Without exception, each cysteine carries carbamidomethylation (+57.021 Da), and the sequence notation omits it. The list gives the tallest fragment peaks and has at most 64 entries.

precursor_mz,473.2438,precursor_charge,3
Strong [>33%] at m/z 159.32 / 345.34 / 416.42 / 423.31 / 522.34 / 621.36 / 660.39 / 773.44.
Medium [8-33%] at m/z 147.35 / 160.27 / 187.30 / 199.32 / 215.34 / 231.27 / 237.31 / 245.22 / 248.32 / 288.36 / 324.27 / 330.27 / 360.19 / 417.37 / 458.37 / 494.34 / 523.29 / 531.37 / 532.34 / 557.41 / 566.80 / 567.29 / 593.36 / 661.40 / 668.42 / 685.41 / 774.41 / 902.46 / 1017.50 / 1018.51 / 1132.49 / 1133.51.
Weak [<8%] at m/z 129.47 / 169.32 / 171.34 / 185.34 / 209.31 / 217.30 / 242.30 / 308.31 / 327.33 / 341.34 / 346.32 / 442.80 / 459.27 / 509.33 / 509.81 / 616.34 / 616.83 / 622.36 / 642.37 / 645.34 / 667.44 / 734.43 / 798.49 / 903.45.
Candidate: SVVDDELEDLRK (almost certain, 99%)
PTMs: none | Monoisotopic mass: 1416.7096 Da | Explained intensity: 30% | Backbone bonds with an ion: 8 of 11 | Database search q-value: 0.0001 | Protein match: Phage shock protein A, PspA (Tery_4081, Q10XD4) | Location: 238-249 | Order taken from the database: S1-V2, L10-K12
Fragment ions: 416.42 -> y3, 417.37 -> y3 isotope, 442.80 -> y7-H2O(2+), 509.33 -> y8(2+), 531.37 -> y4, 566.80 -> y9(2+), 616.34 -> y10(2+), 642.37 -> y5-H2O, 645.34 -> b6, 660.39 -> y5, 661.40 -> y5 isotope, 773.44 -> y6, 774.41 -> y6 isotope, 902.46 -> y7, 903.45 -> y7 isotope, 1017.50 -> y8, 1018.51 -> y8 isotope, 1132.49 -> y9, 1133.51 -> y9 isotope

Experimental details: Sample origin: Trichodesmium erythraeum IMS101. Sample conditions: strain: IMS101. The protease used was trypsin. The instrument in this experiment was Orbitrap Fusion. Fragment masses are of low resolution, good to about 0.5 m/z.